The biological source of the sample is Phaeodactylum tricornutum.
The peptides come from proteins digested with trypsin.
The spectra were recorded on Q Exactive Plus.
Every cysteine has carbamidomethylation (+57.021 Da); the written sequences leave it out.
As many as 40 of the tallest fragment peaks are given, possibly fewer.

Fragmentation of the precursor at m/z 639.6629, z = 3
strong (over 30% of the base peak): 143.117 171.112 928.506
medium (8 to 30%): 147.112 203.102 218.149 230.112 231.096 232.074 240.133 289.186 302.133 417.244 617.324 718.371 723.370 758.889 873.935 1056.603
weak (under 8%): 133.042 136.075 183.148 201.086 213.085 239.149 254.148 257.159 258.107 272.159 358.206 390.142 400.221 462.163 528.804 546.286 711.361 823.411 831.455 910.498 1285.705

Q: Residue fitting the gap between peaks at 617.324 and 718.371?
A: The observed gap, 101.047, agrees with the residue mass of threonine (T), 101.048.

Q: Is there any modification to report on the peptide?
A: No modification to report.

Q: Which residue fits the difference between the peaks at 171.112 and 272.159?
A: A residue mass of 101.048, that of threonine (T), matches the observed gap of 101.047.

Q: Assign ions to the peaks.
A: imm. C(cam) at 133.042 | a2+ at 143.117 | y1+ at 147.112 | b2+ at 171.112 | internal EA at 201.086 | internal TE-CO at 203.102 | internal TE-H2O at 213.085 | y2+ at 218.149 | internal TQ at 230.112 | internal TE at 231.096 | internal AC at 232.074 | b3-H2O+ at 254.148 | internal QK at 257.159 | internal EQ at 258.107 | b3+ at 272.159 | y3+ at 289.186 | internal TEA at 302.133 | internal TQK at 358.206 | internal CTQ at 390.142 | y4-NH3+ at 400.221 | y4+ at 417.244 | internal TEAC at 462.163 | y10++ at 528.804 | y5+ at 546.286 | y6+ at 617.324 | y7+ at 718.371 | y13++ at 723.370 | y14++ at 758.889 | y15++ at 823.411 | y8+ at 831.455 | y16++ at 873.935 | y9-H2O+ at 910.498 | y9+ at 928.506 | y10+ at 1056.603 | y12+ at 1285.705

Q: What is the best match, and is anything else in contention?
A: AVTEACTQKPLTAEQAAK, 99%

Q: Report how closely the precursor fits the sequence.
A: The deviation from the calculated m/z of 639.6631 is -0.2 ppm.

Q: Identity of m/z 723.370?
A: Peak at m/z 723.370, assigned y13++: the last 13 residues (CTQKPLTAEQAAK), charge 2+.